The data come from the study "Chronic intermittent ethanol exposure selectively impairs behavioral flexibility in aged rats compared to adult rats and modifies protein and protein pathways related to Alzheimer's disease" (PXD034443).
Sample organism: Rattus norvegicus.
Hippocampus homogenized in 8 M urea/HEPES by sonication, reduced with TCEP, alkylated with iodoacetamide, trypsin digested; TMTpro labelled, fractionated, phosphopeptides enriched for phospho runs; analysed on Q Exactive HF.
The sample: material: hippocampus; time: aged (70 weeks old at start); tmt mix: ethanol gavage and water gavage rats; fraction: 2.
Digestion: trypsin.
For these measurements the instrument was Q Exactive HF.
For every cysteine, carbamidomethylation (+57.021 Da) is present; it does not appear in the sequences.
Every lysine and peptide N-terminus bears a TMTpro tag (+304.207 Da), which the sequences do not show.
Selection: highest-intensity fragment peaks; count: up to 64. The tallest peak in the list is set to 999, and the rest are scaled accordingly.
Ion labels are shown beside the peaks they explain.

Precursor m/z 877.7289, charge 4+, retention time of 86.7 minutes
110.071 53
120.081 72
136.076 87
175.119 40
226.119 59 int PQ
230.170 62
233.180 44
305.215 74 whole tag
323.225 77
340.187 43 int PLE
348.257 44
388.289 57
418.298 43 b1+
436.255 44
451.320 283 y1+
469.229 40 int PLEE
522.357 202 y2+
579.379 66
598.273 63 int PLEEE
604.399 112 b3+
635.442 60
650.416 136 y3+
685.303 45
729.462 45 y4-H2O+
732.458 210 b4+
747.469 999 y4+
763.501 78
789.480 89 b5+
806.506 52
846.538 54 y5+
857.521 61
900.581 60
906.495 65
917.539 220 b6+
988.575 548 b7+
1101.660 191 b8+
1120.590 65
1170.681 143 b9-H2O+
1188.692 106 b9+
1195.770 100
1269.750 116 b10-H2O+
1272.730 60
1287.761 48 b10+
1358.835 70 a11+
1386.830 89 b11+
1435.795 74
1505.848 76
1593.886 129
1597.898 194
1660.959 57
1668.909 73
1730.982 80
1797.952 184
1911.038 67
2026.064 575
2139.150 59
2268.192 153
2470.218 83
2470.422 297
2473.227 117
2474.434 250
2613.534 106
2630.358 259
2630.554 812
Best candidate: LSVQGQAISVVGSQSTMSPLEEEVPQAK
Chance of being right: 0.99
Precursor error: +2.2 ppm
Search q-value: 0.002
Organism: Rattus norvegicus
Neutral mass: 3506.886 Da
Residues whose order the peaks leave open: S2-V3, G12-E23